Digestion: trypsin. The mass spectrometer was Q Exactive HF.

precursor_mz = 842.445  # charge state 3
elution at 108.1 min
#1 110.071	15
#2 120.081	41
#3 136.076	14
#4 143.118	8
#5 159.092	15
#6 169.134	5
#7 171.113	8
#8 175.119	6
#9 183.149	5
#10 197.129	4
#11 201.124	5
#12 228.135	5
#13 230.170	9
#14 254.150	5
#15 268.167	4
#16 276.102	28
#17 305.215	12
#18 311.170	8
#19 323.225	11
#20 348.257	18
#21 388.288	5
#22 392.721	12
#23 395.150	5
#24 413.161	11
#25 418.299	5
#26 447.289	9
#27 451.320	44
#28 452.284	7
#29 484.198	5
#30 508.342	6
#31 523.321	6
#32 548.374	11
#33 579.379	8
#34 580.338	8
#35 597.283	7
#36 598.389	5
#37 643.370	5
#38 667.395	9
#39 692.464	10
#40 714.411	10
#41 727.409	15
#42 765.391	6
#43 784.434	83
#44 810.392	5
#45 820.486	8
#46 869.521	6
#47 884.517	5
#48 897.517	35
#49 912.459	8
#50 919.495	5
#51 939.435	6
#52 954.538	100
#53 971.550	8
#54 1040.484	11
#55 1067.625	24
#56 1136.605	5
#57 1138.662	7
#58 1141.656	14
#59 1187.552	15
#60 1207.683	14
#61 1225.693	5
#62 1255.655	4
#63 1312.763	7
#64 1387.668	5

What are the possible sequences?
(tmtpro)-FAGFGIGLASLFTENVLAHPC(cam)
Chance of being right: 0.99

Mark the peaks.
{"276.102": "y2", "413.161": "y3", "484.198": "y4", "597.283": "y5", "810.392": "y7", "939.435": "y8", "1040.484": "y9", "1187.552": "y10", "1387.668": "y12", "452.284": "b1", "523.321": "b2", "580.338": "b3", "727.409": "b4", "784.434": "b5", "897.517": "b6", "954.538": "b7", "1067.625": "b8", "1138.662": "b9", "1225.693": "b10", "395.150": "y3-H2O", "1207.683": "b10-H2O", "869.521": "a6", "143.118": "internal GI-CO", "171.113": "internal GI", "201.124": "internal SL", "228.135": "internal GIG", "110.071": "immonium H", "120.081": "immonium F", "305.215": "whole tag"}

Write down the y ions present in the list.
y2, y3, y4, y5, y7, y8, y9, y10 and y12.

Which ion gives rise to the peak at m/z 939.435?
That peak, m/z 939.435, is y8: the last 8 residues (ENVLAHPC), charge 1+.

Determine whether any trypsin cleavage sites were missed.
Missed cleavages: none.